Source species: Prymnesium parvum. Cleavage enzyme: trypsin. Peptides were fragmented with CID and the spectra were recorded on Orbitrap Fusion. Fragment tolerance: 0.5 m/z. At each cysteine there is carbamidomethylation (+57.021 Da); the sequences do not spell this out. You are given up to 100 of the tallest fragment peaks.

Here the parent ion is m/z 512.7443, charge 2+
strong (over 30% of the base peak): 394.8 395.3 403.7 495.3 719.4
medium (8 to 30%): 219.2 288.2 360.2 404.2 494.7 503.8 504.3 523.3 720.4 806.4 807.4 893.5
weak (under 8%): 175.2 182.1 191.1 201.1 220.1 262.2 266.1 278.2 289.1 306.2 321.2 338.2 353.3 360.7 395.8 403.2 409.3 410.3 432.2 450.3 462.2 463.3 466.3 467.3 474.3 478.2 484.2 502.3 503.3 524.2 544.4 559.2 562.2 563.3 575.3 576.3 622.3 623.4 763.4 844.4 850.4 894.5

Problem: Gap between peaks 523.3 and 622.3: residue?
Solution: With a residue mass of 99.1, valine (V) matches the gap of 99.0.

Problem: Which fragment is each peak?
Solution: {"175.2": "y1", "191.1": "a2", "219.2": "b2", "262.2": "y2", "288.2": "b3-H2O", "306.2": "b3", "360.2": "y7++", "394.8": "y8-H2O++", "403.7": "y8++", "409.3": "y3", "466.3": "y4", "467.3": "y4 13C", "484.2": "b5-H2O", "502.3": "b5", "503.3": "b5 13C", "503.8": "prec-H2O++", "523.3": "y5", "524.2": "y5 13C", "622.3": "y6", "623.4": "y6 13C", "719.4": "y7", "720.4": "y7 13C", "806.4": "y8", "807.4": "y8 13C", "893.5": "y9", "894.5": "y9 13C"}

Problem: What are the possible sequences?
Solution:
* MSSPVGGFSR 0.99

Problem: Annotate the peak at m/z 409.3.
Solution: You are looking at y3 at m/z 409.3, which corresponds to the last 3 residues (FSR), charge 1+.

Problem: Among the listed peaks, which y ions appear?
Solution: y1, y2, y3, y4, y5, y6, y7, y8 and y9.

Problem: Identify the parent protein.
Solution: 60S ribosomal protein L7 (AB1Y20_013660, A0AB34IG56), residues 206 to 215.